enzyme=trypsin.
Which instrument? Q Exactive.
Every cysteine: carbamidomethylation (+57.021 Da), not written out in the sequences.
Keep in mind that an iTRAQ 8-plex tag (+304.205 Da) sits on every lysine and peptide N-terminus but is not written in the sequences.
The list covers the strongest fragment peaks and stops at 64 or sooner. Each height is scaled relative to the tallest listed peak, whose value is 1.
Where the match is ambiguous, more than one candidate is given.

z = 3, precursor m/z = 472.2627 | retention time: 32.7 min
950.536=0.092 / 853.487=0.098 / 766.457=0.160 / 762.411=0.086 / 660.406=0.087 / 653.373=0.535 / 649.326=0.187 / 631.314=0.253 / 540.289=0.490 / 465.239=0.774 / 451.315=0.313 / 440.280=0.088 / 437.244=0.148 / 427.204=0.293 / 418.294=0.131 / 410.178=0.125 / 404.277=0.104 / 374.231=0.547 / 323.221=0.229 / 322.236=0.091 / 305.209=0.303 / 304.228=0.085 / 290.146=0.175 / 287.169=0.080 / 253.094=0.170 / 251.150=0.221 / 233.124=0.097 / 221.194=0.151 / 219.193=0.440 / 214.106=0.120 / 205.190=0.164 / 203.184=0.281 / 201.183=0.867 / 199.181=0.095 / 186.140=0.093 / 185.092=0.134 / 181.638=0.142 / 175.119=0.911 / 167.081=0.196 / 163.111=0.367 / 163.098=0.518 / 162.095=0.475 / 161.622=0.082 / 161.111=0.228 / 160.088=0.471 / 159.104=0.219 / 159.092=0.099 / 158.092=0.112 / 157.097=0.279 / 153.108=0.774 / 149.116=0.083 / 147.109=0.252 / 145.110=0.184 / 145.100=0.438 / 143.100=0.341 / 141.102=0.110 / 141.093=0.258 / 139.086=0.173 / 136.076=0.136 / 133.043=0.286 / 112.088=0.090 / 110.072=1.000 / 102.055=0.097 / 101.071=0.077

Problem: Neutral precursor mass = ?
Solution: Mass (neutral) 1413.766 Da, computed as (m/z − 1.00728) × 3.

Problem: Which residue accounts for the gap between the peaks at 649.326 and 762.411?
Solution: The gap equals 113.085 and corresponds to leucine or isoleucine (L/I), which has a residue mass of 113.084.

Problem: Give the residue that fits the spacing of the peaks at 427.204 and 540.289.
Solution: The two peaks differ by 113.085; this matches leucine or isoleucine (L/I), residue mass 113.084.

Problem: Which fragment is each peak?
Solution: {"110.072": "immonium H", "112.088": "immonium R-NH3", "133.043": "immonium C(cam)", "158.092": "y1-NH3", "175.119": "y1", "214.106": "y3²⁺", "290.146": "y2", "410.178": "y3-NH3", "427.204": "y3", "437.244": "a1", "465.239": "b1", "540.289": "y4", "631.314": "b3-H2O", "649.326": "b3", "653.373": "y5", "762.411": "b4", "766.457": "y6", "853.487": "y7", "950.536": "y8"}

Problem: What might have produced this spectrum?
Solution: CPSIILHDR
Match probability: 0.99